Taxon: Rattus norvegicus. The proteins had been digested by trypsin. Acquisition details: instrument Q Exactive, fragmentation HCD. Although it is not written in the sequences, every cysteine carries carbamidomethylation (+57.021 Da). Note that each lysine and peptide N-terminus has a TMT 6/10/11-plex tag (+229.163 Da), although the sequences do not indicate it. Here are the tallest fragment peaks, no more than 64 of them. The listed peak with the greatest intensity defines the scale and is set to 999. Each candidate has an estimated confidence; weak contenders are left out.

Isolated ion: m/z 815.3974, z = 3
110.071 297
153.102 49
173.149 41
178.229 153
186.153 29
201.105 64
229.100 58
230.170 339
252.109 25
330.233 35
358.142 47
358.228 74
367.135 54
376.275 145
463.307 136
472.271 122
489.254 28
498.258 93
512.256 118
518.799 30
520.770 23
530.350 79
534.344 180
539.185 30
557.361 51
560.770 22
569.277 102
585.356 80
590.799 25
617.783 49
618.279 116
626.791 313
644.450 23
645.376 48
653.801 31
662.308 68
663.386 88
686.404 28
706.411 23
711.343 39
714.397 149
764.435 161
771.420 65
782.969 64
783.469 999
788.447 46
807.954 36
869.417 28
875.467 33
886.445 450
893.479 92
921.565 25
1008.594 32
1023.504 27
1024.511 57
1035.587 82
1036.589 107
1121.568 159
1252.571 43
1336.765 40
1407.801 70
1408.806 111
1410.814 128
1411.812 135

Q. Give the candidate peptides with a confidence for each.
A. QNLEGDHNDAPMETEASK (prob. 99%)

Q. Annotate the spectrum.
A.
immonium H 110.071
int PM-CO 201.105
int PM 229.100
intact tag 230.170
int HN 252.109
a1 330.233
int PME 358.142
b1 358.228
int DHN 367.135
y1 376.275
y2 463.307
b2 472.271
b7++ 512.256
y3 534.344
a3 557.361
b8++ 569.277
b3 585.356
b9-H2O++ 617.783
b9-NH3++ 618.279
b9++ 626.791
y4-H2O 645.376
b10-NH3++ 653.801
b10++ 662.308
y4 663.386
a4 686.404
y11++ 711.343
b4 714.397
y5 764.435
b5 771.420
b6-NH3 869.417
y6-H2O 875.467
b6 886.445
y6 893.479
b7 1023.504
y7 1024.511
y8 1121.568
b9 1252.571

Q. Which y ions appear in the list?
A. y1, y2, y3, y4, y5, y6, y7, y8 and y11.

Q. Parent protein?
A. Heat shock 70 kDa protein 4L (Hspa4l, F7F2F3), residues 680 to 697.

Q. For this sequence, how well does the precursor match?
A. Error in ppm: +0.5 (calculated m/z 815.3970).